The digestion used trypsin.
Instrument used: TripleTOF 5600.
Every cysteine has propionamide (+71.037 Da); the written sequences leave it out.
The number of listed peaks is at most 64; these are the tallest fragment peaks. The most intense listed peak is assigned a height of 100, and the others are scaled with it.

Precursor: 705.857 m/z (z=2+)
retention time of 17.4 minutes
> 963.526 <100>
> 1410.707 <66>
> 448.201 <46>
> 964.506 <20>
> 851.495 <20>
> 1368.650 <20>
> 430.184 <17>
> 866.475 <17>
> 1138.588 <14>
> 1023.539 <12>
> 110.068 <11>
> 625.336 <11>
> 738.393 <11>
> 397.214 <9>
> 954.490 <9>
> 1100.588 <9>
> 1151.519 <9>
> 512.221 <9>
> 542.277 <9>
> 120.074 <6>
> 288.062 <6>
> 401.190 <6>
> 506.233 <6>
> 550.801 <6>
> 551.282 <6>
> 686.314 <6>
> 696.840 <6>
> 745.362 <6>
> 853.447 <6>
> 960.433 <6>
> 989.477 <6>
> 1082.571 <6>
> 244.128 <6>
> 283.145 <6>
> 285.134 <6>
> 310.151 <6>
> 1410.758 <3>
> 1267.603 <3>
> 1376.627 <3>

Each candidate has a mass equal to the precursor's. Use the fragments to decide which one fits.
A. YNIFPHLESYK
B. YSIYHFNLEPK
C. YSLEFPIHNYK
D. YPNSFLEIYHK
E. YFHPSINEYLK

Select E (YFHPSINEYLK).

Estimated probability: 99%
Fragment matches: 963.526 (y8), 448.201 (b3), 430.184 (b3-H2O), 866.475 (y7), 110.068 (imm. H), 1100.588 (y9), 1151.519 (b9), 542.277 (y9-NH3++), 550.801 (y9++), 696.840 (parent-H2O++), 745.362 (b6), 1082.571 (y9-H2O), 283.145 (a2)